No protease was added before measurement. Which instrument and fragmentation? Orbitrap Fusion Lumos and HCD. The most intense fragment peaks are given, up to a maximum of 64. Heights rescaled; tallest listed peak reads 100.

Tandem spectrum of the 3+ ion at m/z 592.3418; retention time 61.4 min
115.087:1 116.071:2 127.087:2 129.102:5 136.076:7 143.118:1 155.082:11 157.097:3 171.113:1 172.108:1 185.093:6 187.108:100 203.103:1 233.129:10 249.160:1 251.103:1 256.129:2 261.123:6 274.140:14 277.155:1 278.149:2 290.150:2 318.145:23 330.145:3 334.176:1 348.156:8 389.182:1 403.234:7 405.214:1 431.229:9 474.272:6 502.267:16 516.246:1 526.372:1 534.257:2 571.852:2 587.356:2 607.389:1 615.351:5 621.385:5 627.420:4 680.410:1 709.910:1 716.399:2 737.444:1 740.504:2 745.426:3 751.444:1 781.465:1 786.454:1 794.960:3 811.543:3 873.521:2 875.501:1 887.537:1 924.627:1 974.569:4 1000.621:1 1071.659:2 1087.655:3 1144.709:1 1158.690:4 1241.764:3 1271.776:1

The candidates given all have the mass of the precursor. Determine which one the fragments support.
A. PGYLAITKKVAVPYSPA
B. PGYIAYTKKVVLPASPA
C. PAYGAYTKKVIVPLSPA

Answer: A (PGYLAITKKVAVPYSPA). Counting the matched b and y ions gives 15 for A, 8 for B and 5 for C.

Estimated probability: 0.99
Peak identities:
127.09 → a(2)
136.08 → imm(Y)
143.12 → VA-CO internal
155.08 → b(2)
157.10 → SP-CO internal
171.11 → VA internal
185.09 → SP internal
187.11 → y(2)
233.13 → PY-CO internal
249.16 → YL-CO internal
251.10 → YS internal
256.13 → y(3)-H2O
261.12 → PY internal
274.14 → y(3)
277.16 → YL internal
290.15 → a(3)
318.15 → b(3)
330.15 → PYS-H2O internal
334.18 → GYL internal
348.16 → PYS internal
403.23 → a(4)
405.21 → GYLA internal
431.23 → b(4)
474.27 → a(5)
502.27 → b(5)
516.25 → y(5)-H2O
534.26 → y(5)
571.85 → b(11)^2
587.36 → a(6)
615.35 → b(6)
621.39 → b(12)^2
716.40 → b(7)
751.44 → b(14)^2
786.45 → b(15)-NH3^2
794.96 → b(15)^2
1071.66 → b(10)
1241.76 → b(12)